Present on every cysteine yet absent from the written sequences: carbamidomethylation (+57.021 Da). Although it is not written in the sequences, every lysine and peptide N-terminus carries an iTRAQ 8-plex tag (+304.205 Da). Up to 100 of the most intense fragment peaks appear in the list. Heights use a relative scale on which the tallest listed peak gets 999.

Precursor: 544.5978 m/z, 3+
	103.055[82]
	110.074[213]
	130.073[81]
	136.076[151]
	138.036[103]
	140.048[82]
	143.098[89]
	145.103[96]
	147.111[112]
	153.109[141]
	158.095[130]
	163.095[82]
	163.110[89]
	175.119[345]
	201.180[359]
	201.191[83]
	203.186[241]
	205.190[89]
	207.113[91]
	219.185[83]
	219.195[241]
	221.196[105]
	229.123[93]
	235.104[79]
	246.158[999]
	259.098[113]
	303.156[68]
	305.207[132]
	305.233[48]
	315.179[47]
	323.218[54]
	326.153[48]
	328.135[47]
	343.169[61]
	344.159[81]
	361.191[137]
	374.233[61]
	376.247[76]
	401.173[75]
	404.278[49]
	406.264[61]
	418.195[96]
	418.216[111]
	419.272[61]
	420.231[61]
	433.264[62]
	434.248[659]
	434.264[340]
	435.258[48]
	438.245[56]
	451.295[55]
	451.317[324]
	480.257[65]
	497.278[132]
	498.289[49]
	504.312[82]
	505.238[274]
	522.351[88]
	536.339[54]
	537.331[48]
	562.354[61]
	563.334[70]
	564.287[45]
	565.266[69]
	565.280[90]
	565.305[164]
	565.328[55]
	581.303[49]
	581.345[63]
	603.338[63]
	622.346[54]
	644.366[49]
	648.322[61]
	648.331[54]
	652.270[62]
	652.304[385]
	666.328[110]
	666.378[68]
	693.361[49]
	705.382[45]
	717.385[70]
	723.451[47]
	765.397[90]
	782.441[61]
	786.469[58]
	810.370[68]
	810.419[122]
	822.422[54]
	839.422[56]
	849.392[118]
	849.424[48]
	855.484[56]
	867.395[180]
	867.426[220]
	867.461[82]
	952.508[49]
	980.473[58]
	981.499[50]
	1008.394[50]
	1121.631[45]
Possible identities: {"EMTGSGIFSGN(deam)AR": 0.99}
Modified residues: deamidation on N11
Monoisotopic mass: 1630.7928 Da
Precursor error: -13.0 ppm
Explained intensity: 40%
Bonds covered: 11 of 12
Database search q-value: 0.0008
Measured neutral mass: 1630.772 Da
Residues the ladder does not order: G4-S5
Interpreted peaks:
* 158.10 = y1-NH3
* 175.12 = y1
* 229.12 = y2-NH3
* 246.16 = y2
* 343.17 = y3-H2O
* 344.16 = y3-NH3
* 361.19 = y3
* 401.17 = y4-NH3
* 406.26 = a1
* 418.20 = y4
* 434.25 = b1
* 435.26 = b1 isotope
* 505.24 = y5
* 565.31 = b2
* 648.33 = b3-H2O
* 652.30 = y6
* 666.33 = b3
* 705.38 = b4-H2O
* 765.40 = y7
* 810.42 = b5
* 822.42 = y8
* 839.42 = a6
* 849.39 = b6-H2O
* 867.43 = b6
* 952.51 = a7
* 980.47 = b7

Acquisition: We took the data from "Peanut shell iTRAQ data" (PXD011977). Source species: Arachis hypogaea. Conditions of this sample: run type: fraction series; material: shell; extract: high-pH reversed-phase peptide fraction; itraq channels: mixed treatment conditions. Digestion of the proteins employed trypsin. Recorded on TripleTOF 5600.